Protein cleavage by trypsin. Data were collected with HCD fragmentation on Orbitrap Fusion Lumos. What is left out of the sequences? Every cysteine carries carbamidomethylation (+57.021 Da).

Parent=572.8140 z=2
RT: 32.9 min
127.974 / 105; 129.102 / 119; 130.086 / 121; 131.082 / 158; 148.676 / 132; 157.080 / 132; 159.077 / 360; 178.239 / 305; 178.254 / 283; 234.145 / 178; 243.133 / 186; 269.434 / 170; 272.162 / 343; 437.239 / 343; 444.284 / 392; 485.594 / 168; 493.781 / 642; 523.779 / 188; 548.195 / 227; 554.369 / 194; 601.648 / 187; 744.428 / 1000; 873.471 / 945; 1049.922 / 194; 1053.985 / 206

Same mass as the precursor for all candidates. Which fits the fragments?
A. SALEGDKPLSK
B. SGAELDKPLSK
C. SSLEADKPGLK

Candidate A: SALEGDKPLSK. Compare the matched b and y ions: 8 for A, 2 for B and 0 for C.

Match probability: 99%
Explained peaks:
| m/z | ion |
|---|---|
| 129.102 | y(1)-H2O |
| 130.086 | y(1)-NH3 |
| 131.082 | a(2) |
| 159.077 | b(2) |
| 234.145 | y(2) |
| 243.133 | int LE |
| 272.162 | b(3) |
| 437.239 | y(8)(2+) |
| 444.284 | y(4) |
| 493.781 | y(9)(2+) |
| 554.369 | y(5)-H2O |
| 744.428 | y(7) |
| 873.471 | y(8) |